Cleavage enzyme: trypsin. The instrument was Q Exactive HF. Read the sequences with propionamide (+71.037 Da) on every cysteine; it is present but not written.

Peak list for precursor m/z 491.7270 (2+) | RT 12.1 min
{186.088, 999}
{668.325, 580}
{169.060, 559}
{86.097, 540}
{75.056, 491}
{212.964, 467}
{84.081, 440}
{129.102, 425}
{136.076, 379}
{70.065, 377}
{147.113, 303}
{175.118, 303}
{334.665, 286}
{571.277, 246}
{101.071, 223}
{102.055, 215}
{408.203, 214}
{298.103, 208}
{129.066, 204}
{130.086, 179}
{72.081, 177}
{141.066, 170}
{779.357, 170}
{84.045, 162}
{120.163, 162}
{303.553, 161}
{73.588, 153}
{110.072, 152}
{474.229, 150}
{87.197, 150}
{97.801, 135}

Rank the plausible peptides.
{"GQEPYSSSK": 0.99}

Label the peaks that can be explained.
imm P: 70.065
imm E-H2O: 84.045
imm K-NH3: 84.081
imm Q: 101.071
imm E: 102.055
y_1-H2O: 129.102
y_1-NH3: 130.086
imm Y: 136.076
y_1: 147.113
b_2-NH3: 169.060
b_2: 186.088
b_3-NH3: 298.103
y_6²⁺: 334.665
y_4: 408.203
y_5: 571.277
y_6: 668.325
y_7-H2O: 779.357

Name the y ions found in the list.
y1, y4, y5 and y6.

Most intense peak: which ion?
Ion b_2 is the peak at m/z 186.088: the first 2 residues (GQ), charge 1+.